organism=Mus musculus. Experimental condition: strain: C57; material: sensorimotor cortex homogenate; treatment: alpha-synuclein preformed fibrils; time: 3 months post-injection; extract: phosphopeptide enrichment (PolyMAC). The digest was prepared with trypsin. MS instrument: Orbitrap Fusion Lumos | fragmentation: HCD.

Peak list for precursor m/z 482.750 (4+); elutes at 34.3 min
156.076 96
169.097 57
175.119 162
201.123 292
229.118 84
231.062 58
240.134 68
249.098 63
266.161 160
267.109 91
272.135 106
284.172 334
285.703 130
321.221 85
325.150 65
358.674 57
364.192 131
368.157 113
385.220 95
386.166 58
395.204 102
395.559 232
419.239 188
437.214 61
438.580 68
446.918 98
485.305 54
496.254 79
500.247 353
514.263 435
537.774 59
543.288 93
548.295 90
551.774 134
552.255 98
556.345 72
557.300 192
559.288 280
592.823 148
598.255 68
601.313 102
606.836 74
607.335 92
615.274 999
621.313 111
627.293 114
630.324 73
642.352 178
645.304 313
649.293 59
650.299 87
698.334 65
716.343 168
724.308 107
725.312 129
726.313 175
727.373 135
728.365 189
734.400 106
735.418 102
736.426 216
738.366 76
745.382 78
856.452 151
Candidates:
#1 HGTGDKHGVVGGVPAPWEK, weak
Observed mass: 1926.971 Da
Ion assignments:
ion	m/z
y4	559.288
y5	630.324
y6	727.373
y6²⁺	364.192
b12²⁺	551.774
b13²⁺	601.313
b11-H2O²⁺	514.263